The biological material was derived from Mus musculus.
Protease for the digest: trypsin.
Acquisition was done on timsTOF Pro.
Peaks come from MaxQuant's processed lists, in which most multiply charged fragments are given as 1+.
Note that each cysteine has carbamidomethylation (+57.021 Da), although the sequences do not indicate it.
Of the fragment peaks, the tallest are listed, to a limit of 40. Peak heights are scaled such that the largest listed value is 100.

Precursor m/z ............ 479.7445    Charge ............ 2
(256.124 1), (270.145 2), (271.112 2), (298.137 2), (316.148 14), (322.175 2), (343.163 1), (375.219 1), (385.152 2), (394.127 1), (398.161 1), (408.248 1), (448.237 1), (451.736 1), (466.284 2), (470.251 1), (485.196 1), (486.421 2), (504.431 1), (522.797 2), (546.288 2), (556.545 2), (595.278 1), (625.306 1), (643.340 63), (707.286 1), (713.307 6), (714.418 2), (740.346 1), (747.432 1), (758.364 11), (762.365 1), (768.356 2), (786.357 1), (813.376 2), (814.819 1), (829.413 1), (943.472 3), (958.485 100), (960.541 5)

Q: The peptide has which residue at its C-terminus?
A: Lysine, K.

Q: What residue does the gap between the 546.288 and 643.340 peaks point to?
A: It works out to 97.052, which fits proline (P) (residue mass 97.053).

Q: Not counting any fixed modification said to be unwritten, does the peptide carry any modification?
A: Yes, the peptide is modified: lactylation on K1.

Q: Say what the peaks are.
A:
375.219: y(3)
546.288: y(5)
643.340: y(6)
322.175: y(6)++
758.364: y(7)
316.148: b(2)
713.307: b(6)
740.346: y(7)-H2O
298.137: b(2)-H2O
958.485: precursor

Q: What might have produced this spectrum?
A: {"K[+72.0211]DPGNEVK": "very likely, 90%"}

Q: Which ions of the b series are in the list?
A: b2 and b6.

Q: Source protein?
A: Enoyl-CoA delta isomerase 2 (Eci2, Q9WUR2), residues 53 to 60.

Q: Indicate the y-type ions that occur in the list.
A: y3, y5, y6 and y7.

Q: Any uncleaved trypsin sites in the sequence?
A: None.